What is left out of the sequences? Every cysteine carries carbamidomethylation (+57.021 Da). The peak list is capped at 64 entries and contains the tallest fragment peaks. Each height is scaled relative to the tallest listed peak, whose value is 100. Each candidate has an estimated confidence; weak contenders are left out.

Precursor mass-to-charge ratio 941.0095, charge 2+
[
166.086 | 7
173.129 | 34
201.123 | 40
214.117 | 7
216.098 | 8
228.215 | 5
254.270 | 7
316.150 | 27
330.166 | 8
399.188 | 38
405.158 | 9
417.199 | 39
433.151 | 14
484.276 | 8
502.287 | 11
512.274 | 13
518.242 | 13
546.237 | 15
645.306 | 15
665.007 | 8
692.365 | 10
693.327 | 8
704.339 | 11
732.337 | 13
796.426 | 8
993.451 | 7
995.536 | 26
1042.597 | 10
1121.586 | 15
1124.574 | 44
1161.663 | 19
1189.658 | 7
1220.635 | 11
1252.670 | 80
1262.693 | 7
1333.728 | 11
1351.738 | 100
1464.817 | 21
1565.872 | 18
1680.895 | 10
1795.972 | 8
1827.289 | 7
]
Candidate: SLDTIVKERFPTFGSAL
Confidence: 0.99
Elemental formula: C86H137N21O26 | Precursor error: +0.0 ppm | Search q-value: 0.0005 | Protein: Pescadillo homolog (lpd-7, Q95Y89) | Location: 115-131 | Species: Caenorhabditis elegans | Observed mass: 1880.004 Da
Peak identities:
[
166.086 | 7 none
173.129 | 34 a2
201.123 | 40 b2
214.117 | 7 none
216.098 | 8 internal GSA
228.215 | 5 none
254.270 | 7 none
316.150 | 27 b3
330.166 | 8 internal LDT
399.188 | 38 b4-18
405.158 | 9 none
417.199 | 39 b4
433.151 | 14 none
484.276 | 8 none
502.287 | 11 none
512.274 | 13 b5-18
518.242 | 13 none
546.237 | 15 none
645.306 | 15 none
665.007 | 8 none
692.365 | 10 y7
693.327 | 8 none
704.339 | 11 none
732.337 | 13 none
796.426 | 8 b14(2+)
993.451 | 7 none
995.536 | 26 y9
1042.597 | 10 b9
1121.586 | 15 none
1124.574 | 44 y10
1161.663 | 19 a10
1189.658 | 7 b10
1220.635 | 11 none
1252.670 | 80 y11
1262.693 | 7 none
1333.728 | 11 y12-18
1351.738 | 100 y12
1464.817 | 21 y13
1565.872 | 18 y14
1680.895 | 10 y15
1795.972 | 8 none
1827.289 | 7 none
]

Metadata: Biological source: Caenorhabditis elegans. Experimental condition: strain: syp-4::ha(ie29); gfp::cosa-1(meIs8); genotype: HA-tagged SYP-4, GFP-tagged COSA-1; material: meiotic nuclei from germline; time: young adult (48 hours after L1); medium: peptone-enriched nematode growth medium with E. coli OP50; treatment: bait: anti-HA antibody (SYP-4::HA); extract: anti-HA immunoprecipitation, in-gel digestion. The enzyme used for digestion was chymotrypsin.